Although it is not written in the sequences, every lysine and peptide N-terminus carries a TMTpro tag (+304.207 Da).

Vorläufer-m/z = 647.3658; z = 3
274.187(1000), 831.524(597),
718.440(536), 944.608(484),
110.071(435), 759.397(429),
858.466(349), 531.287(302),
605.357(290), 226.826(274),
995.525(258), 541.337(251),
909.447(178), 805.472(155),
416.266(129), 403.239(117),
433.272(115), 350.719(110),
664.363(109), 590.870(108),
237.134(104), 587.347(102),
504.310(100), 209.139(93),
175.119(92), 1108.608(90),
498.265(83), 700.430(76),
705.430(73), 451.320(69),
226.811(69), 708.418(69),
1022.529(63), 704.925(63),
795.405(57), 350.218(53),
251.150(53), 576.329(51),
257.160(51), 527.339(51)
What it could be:
1) IMDMNLLPGAEK 0.90
Mods: only the fixed ones
Calculated monoisotopic mass: 1939.0768 Da
Precursor mass error: -0.6 ppm
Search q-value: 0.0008
Protein: Uncharacterized protein (Bd2681, Q6MJT7)
Precursor neutral mass: 1939.076 Da
Residues the ladder does not order: I1-D3, G9-E11
Matched peaks:
274.187(1000) ?, 831.524(597) ?,
718.440(536) ?, 944.608(484) ?,
110.071(435) ?, 759.397(429) ?,
858.466(349) ?, 531.287(302) ?,
605.357(290) ?, 226.826(274) ?,
995.525(258) ?, 541.337(251) ?,
909.447(178) b5, 805.472(155) y5,
416.266(129) ?, 403.239(117) y5(2+),
433.272(115) ?, 350.719(110) ?,
664.363(109) b3, 590.870(108) ?,
237.134(104) ?, 587.347(102) ?,
504.310(100) ?, 209.139(93) ?,
175.119(92) ?, 1108.608(90) ?,
498.265(83) ?, 700.430(76) ?,
705.430(73) ?, 451.320(69) y1,
226.811(69) ?, 708.418(69) y4,
1022.529(63) b6, 704.925(63) ?,
795.405(57) b4, 350.218(53) ?,
251.150(53) ?, 576.329(51) ?,
257.160(51) ?, 527.339(51) ?
Probably co-isolated: QATLLLHVIDAADVR (3+, m/z 647.05): 175.12 = y1 | 274.19 = y2 | 504.31 = b2 | 531.29 = y5 | 605.36 = b3 | 718.44 = b4 | 759.40 = y7 | 831.52 = b5 | 858.47 = y8 | 944.61 = b6 | 995.53 = y9 | 1108.61 = y10

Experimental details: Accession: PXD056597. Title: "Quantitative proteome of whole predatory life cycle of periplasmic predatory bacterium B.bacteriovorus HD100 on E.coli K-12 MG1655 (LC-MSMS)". Sample organism: Bdellovibrio bacteriovorus HD100. Recorded for this sample: strain: HD100 and K-12 MG1655; material: cell pellet; genotype: wild type; medium: Ca/HEPES buffer. Proteins were proteolysed with trypsin. Measurements were performed with Orbitrap Fusion Lumos as the instrument.